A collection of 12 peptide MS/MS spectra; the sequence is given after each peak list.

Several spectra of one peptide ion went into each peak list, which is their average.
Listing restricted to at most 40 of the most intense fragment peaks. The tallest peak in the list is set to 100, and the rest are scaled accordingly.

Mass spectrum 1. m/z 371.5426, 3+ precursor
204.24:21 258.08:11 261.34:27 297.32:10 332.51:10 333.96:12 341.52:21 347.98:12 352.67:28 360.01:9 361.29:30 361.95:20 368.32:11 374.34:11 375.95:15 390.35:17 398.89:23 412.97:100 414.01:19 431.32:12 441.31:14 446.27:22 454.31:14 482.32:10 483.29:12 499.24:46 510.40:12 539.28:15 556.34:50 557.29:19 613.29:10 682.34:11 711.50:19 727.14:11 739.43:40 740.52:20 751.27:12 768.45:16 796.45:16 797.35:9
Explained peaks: 204.24 y2 +GK; 556.34 y6; 613.29 y7 +G; 751.27 b8; 441.31 y5-H2O; 482.32 b5-H2O; 539.28 b6-H2O or y6-NH3
First choice: GVLMVGPPGTGK
Reliability: 90%
Not ruled out: -

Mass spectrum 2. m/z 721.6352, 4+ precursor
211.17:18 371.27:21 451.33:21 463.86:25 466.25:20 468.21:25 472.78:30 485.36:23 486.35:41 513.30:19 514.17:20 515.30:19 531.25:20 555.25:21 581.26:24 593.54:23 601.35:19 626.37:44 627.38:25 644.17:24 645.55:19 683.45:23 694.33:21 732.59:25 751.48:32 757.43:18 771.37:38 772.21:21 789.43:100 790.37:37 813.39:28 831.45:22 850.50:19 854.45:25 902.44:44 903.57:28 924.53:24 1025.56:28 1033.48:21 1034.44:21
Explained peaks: 486.35 y4; 601.35 y5 +D; 789.43 y7 +GM; 902.44 y8 +L; 1033.48 y9 +M; 531.25 b6; 854.45 b9 +IPL; 468.21 y4-H2O; 771.37 y7-H2O; 513.30 b6-H2O; 626.37 b7-H2O; 772.21 y7-H2O isotope; 790.37 y7 isotope; 903.57 y8 isotope
First choice: AATEGTIPLIPGISTVSELMLGMDYGL(+6)K
Reliability: 90%
Not ruled out: -

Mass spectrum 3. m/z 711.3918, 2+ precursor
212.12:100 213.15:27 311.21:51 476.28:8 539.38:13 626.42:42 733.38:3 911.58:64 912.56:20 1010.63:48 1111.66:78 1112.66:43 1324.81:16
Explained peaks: 539.38 y4; 626.42 y5 +S; 911.58 y8 +DVA; 1010.63 y9 +V; 1111.66 y10 +T; 1324.81 y12 +NV; 212.12 b2 +PN; 311.21 b3 +V; 912.56 y8 isotope; 1112.66 y10 isotope
First choice: PNVTVDVASLC(cam)L(+6)K
Reliability: 99%
Not ruled out: -

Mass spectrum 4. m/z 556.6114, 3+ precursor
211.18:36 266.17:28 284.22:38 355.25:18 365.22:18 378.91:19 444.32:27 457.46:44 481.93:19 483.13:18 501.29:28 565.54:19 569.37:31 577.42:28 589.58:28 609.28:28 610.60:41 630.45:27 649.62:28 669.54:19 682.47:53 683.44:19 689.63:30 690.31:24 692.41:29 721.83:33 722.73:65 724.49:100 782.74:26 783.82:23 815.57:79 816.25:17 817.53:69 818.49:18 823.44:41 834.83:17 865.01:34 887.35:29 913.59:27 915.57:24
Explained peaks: 577.42 y5; 724.49 y6 +M(ox); 887.35 y7 +Y; 444.32 y7²⁺; 569.37 b5; 682.47 b6 +L; 683.44 b6 isotope
First choice: KDLPDLVYM(ox)TEAEK
Reliability: 90%
Not ruled out: -

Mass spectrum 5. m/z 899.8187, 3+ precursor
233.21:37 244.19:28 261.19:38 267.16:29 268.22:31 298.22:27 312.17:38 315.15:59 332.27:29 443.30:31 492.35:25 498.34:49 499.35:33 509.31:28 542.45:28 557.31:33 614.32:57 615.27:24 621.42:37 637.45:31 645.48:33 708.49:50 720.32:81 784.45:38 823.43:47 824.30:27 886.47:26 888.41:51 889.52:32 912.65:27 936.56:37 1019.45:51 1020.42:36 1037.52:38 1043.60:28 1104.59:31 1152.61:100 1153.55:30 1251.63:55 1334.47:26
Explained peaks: 621.42 y7; 784.45 y8 +Y; 912.65 y9 +Q; 1043.60 y10 +M; 637.45 y12²⁺ +ET; 332.27 b3 +FIA; 542.45 b5 +PL; 244.19 y3-NH3; 233.21 a2; 886.47 a8; 261.19 y3 or b2
First choice: FIAPLPFQNTPVVETMQYGAL(+6)LGGK
Reliability: 90%
Not ruled out: -

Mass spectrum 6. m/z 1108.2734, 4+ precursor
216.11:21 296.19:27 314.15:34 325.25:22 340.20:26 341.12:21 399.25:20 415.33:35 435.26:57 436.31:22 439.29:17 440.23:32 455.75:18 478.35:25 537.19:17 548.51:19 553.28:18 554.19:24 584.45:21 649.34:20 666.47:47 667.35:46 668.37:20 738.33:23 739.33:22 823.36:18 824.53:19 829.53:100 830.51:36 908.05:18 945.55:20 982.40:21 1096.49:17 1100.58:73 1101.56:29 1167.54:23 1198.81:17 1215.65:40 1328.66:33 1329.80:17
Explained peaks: 435.26 y3 +PYR; 823.36 y6 +YPK; 1328.66 y11; 340.20 b3 +NPQ; 439.29 b4 +V; 554.19 b5 +D; 738.33 b7 +IA; 982.40 b9 +ED; 1096.49 b10 +N; 1167.54 b11 +A; 584.45 b11²⁺; 537.19 b5-NH3; 649.34 b6-H2O; 436.31 y3 isotope; 1329.80 y11 isotope
First choice: NPQVDIAEDNAFFPSEYSLSQYTSPVSDL(+6)DGVDYPKPYR
Reliability: 90%
Not ruled out: -

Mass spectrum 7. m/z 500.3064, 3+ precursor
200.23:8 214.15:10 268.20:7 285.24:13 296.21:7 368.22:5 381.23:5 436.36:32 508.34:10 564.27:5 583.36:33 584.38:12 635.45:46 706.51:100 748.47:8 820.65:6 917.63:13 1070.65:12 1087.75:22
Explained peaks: 436.36 y4; 635.45 y6 +QA; 706.51 y7 +A; 1087.75 y11; 583.36 b7; 1070.65 y11-NH3; 296.21 b4-NH3; 508.34 b6-H2O; 214.15 a3; 285.24 a4; 584.38 b7 isotope
First choice: AVAAVNGPIAQAL(+6)IGK
Reliability: 90%
Not ruled out: -

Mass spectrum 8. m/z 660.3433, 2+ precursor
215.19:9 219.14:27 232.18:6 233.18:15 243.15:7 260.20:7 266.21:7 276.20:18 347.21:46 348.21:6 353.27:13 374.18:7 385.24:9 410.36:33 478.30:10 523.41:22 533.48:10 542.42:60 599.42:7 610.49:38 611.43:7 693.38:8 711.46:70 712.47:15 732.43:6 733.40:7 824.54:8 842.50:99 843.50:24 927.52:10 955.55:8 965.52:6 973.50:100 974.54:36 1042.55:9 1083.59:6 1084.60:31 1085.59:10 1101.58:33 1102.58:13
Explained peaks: 260.20 y2 +LK; 523.41 y5 +L(+6)GS; 610.49 y6 +S; 711.46 y7 +T; 842.50 y8 +M; 973.50 y9 +M; 1101.58 y10 +Q; 219.14 b2 +AF; 478.30 b4 +QM; 243.15 y2-NH3; 824.54 y8-H2O; 1083.59 y10-H2O; 1084.60 y10-NH3; 542.42 y10-H2O²⁺; 1042.55 b10-H2O; 347.21 y3 or b3; 693.38 b6-NH3 or y7-H2O; 611.43 y6 isotope; 712.47 y7 isotope; 843.50 y8 isotope; 974.54 y9 isotope; 1085.59 y10-NH3 isotope; 1102.58 y10 isotope
First choice: AFQMMTSL(+6)GSLK
Reliability: 99%
Not ruled out: -

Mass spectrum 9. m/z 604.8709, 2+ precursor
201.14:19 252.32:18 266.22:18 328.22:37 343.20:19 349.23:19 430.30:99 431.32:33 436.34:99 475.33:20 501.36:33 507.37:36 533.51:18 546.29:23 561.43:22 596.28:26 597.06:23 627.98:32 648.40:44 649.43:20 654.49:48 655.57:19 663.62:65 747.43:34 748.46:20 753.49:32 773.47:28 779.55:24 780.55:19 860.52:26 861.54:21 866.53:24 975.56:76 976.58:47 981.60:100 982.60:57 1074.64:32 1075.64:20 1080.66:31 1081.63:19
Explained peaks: 430.30 y4; 501.36 y5 +A; 648.40 y6 +F; 747.43 y7 +V; 866.53 y8 +L(+6); 981.60 y9 +D; 1080.66 y10 +V; 343.20 b3 +KVD; 561.43 b5 +L(+6)V; 779.55 b7 +FA; 431.32 y4 isotope; 649.43 y6 isotope; 748.46 y7 isotope; 982.60 y9 isotope; 1081.63 y10 isotope
First choice: KVDL(+6)VFAPSVK
Reliability: 99%
Not ruled out: -

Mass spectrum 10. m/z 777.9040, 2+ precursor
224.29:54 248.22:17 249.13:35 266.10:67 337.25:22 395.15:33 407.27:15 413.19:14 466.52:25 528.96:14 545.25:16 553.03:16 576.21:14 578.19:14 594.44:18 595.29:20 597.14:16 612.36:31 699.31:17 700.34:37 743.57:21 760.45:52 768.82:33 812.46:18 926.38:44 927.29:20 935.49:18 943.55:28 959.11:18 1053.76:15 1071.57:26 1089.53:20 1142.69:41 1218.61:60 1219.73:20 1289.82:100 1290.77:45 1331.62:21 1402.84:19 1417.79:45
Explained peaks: 943.55 y8; 1071.57 y9 +Q; 1142.69 y10 +A; 1289.82 y11 +F; 1417.79 y12 +Q; 266.10 b2 +HQ; 413.19 b3 +F; 612.36 b5 +AQ; 699.31 b6 +S; 248.22 b2-H2O; 249.13 b2-NH3; 395.15 b3-H2O; 594.44 b5-H2O; 595.29 b5-NH3; 768.82 prec-H2O²⁺; 1290.77 y11 isotope
First choice: HQFAQSL(+6)NYEIAK
Reliability: 99%
Not ruled out: -

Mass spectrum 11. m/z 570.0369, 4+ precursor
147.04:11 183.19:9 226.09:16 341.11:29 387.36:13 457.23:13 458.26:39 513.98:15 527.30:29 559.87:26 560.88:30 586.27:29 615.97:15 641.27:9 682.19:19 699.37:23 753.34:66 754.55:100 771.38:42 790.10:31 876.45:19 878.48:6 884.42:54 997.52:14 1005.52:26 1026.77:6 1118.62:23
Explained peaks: 147.04 y1 +K; 527.30 y4 +HNE; 876.45 y7 +VHL; 1005.52 y8 +E; 1118.62 y9 +L; 559.87 y9²⁺; 754.55 y12²⁺ +FNQ; 790.10 y13²⁺ +A; 586.27 b5; 699.37 b6 +I; 226.09 b2-H2O; 341.11 b3-H2O; 753.34 b7-NH3
First choice: ENDINIAFNQLEVHLHNEK
Reliability: 90%
Not ruled out: -

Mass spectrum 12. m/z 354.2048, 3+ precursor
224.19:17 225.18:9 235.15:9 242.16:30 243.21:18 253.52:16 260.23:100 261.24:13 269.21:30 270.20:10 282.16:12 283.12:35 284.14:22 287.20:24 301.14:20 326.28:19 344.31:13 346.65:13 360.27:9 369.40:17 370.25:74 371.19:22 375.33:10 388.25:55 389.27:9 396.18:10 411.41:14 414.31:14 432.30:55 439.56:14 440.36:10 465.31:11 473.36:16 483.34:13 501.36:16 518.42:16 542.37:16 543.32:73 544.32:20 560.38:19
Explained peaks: 260.23 y2 +LK; 375.33 y3 +D; 432.30 y4 +G; 560.38 y5 +Q; 287.20 b3 +KGT; 388.25 b4 +T; 501.36 b5 +L; 414.31 y4-H2O; 269.21 b3-H2O; 370.25 b4-H2O; 389.27 b4 isotope
First choice: KGTTLQGDLK
Reliability: 99%
Not ruled out: -

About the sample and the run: Source organism: Escherichia coli. Fragment ions were generated by HCD. Fragment tolerance: 0.5 m/z.